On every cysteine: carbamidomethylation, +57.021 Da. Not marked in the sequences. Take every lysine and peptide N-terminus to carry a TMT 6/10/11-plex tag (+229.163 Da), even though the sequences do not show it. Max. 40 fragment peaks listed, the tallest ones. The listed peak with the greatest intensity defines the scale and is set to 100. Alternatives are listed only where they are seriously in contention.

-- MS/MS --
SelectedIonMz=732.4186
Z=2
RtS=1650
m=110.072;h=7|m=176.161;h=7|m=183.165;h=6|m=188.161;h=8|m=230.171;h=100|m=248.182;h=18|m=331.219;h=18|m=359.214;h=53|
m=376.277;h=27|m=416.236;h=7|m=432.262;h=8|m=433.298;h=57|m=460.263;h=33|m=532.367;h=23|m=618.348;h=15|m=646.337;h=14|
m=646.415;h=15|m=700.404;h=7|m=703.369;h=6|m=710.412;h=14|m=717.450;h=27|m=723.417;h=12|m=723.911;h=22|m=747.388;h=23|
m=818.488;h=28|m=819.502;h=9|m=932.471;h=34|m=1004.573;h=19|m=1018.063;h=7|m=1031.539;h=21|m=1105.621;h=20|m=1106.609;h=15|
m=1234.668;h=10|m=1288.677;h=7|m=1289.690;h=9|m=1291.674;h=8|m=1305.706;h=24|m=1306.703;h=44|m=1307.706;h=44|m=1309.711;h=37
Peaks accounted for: 376.28 -> y1; 433.30 -> y2; 532.37 -> y3; 646.42 -> y4; 717.45 -> y5; 818.49 -> y6; 1004.57 -> y7; 1105.62 -> y8; 359.21 -> b1; 460.26 -> b2; 646.34 -> b3; 747.39 -> b4; 932.47 -> b6; 1031.54 -> b7; 331.22 -> a1; 432.26 -> a2; 618.35 -> a3; 723.42 -> prec-H2O^2; 723.91 -> prec-NH3^2; 230.17 -> cleaved tag
What it could be: {"ETWTANVGK": "99%"}
Mods: only the fixed ones
Calculated monoisotopic mass: 1462.8186 Da
Precursor error: +2.8 ppm
Cleavages seen: 8 of 8
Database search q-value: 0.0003
Source protein: Prothrombin (F2, P00734)
Protein positions: 509-517
Organism: Homo sapiens
Precursor neutral mass: 1462.823 Da
Order not fixed by the main ion series: none

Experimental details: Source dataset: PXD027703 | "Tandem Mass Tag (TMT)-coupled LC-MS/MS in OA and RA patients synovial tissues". Organism of origin: Homo sapiens. Sample conditions: run type: fraction series; material: synovial tissue; mixed groups: rheumatoid arthritis pools and osteoarthritis pools; extract: high pH reversed-phase peptide fraction. Digestion of the proteins employed trypsin. Fragmentation by HCD; spectra measured on Q Exactive.